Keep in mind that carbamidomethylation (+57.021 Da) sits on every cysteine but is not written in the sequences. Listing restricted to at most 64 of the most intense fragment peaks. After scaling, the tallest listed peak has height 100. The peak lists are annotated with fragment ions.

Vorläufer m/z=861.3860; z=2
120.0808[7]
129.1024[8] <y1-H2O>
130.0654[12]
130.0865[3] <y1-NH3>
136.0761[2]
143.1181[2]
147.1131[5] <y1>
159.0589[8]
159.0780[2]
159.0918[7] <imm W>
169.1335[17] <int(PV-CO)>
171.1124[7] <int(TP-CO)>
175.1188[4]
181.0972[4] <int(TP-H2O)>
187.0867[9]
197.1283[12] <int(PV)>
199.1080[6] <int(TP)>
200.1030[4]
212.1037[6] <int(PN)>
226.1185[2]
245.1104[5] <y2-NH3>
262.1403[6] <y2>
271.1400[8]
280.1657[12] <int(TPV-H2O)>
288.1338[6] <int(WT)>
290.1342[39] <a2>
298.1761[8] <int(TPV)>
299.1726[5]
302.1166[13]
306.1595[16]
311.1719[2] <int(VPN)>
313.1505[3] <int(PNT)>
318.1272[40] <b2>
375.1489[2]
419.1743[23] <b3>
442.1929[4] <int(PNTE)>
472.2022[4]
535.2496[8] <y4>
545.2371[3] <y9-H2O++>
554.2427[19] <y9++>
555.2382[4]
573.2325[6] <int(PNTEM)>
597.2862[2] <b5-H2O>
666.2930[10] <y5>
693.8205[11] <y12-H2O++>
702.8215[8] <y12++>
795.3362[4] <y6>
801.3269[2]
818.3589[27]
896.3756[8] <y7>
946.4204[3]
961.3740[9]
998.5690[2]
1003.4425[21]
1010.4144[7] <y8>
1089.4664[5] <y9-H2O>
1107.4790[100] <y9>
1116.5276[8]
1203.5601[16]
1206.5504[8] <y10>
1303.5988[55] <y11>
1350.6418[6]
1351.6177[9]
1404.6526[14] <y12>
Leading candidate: MWTPVPNTEMSWDK (99%)
Calculated monoisotopic mass: 1720.7589 Da
Intensity explained: 70%
Source protein: Serine beta-lactamase-like protein LACTB, mitochondrial (LACTB, P83111)
Organism: Homo sapiens

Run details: In terms of species, the sample is from Homo sapiens. Fragmentation: HCD.